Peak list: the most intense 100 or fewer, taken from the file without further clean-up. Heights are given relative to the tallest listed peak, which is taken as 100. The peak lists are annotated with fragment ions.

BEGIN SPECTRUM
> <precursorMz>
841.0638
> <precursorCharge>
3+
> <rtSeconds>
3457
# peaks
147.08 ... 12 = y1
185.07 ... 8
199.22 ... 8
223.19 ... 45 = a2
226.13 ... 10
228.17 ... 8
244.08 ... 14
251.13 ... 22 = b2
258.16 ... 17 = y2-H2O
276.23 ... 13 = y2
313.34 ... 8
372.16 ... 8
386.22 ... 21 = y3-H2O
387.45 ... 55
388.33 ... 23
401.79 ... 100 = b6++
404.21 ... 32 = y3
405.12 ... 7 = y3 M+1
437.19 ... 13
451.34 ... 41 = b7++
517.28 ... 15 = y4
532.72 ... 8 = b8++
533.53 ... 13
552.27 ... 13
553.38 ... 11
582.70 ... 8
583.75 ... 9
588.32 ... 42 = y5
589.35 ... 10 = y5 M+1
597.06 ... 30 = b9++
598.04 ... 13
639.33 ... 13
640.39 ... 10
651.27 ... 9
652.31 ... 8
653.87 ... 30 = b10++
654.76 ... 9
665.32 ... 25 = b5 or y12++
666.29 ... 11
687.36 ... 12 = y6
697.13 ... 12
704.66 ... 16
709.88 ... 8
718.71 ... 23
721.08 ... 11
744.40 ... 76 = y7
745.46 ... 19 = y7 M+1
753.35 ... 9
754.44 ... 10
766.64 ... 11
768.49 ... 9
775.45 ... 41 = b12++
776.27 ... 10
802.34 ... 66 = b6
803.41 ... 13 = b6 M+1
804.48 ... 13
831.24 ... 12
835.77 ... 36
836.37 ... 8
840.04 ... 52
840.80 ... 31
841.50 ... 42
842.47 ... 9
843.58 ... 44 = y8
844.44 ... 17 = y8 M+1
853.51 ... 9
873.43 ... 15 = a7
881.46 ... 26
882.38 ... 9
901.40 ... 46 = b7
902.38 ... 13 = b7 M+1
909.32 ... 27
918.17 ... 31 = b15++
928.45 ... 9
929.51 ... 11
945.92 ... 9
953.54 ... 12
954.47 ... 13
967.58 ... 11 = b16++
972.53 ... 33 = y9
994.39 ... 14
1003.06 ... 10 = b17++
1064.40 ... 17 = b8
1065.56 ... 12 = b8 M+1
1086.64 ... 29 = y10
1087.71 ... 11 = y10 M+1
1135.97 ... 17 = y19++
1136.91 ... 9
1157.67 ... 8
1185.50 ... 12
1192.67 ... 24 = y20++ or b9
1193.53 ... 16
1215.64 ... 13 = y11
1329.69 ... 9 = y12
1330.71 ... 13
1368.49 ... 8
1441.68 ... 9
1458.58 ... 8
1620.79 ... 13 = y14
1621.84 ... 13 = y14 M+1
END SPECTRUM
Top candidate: HIDC[Nethylmaleimide]AHVYQNENEVGVAIQEK (very high)
Formula: C108H165N31O37S
Precursor error: -0.3 ppm
Explained intensity: 57%
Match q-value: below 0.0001
Precursor neutral mass: 2520.170 Da

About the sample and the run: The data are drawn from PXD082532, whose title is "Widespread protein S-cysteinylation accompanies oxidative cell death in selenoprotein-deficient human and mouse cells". The study covers Homo sapiens and Mus musculus. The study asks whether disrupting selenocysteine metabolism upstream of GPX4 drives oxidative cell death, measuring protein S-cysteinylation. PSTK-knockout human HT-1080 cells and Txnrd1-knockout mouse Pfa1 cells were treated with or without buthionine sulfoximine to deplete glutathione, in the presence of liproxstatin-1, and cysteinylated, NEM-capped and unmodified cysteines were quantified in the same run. Peptides were produced with trypsin as the protease. Spectra were recorded on Orbitrap Fusion Lumos using HCD fragmentation. Fragment masses are of low resolution, good to about 0.5 m/z.